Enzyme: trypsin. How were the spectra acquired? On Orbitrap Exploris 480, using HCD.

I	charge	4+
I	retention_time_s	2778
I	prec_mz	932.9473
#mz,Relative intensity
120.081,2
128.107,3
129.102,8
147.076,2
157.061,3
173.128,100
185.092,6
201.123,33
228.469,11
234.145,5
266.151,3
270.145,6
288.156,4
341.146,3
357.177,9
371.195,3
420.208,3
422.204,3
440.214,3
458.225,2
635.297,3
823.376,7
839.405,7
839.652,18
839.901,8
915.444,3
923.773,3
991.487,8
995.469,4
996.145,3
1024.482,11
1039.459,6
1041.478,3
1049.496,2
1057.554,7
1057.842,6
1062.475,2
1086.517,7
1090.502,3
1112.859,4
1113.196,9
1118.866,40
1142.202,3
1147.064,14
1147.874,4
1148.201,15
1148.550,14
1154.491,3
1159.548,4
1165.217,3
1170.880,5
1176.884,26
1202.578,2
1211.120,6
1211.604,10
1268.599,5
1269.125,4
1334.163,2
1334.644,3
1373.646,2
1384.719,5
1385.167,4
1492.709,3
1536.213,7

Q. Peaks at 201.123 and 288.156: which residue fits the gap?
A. Observed difference: 87.033. Matching residue: serine (S). Residue mass: 87.032.

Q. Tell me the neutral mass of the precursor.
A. Computed: 3727.760 Da. Method: (m/z − 1.00728) × 4.

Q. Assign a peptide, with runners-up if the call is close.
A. SISSPSVSSETMDKPVDLSTRKEIDTDSTSQGESK, 99%

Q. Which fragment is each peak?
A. 234.145 y2 | 420.208 y4 | 635.297 y6 | 823.376 y8 | 1039.459 y10 | 1154.491 y11 | 991.487 y18^2 | 1147.064 y21^2 | 1211.120 y22^2 | 1334.163 y24^2 | 1492.709 y27^2 | 995.469 y27^3 | 1536.213 y28^2 | 1024.482 y28^3 | 1086.517 y30^3 | 1118.866 y31^3 | 1147.874 y32^3 | 1176.884 y33^3 | 201.123 b2 | 288.156 b3 | 129.102 y1-H2O | 1202.578 y22-NH3^2 | 270.145 b3-H2O | 357.177 b4-H2O | 173.128 a2 | 185.092 int(SP) | 371.195 int(SPSV) | 458.225 int(PSVSS) | 1148.201 y32^3 iso1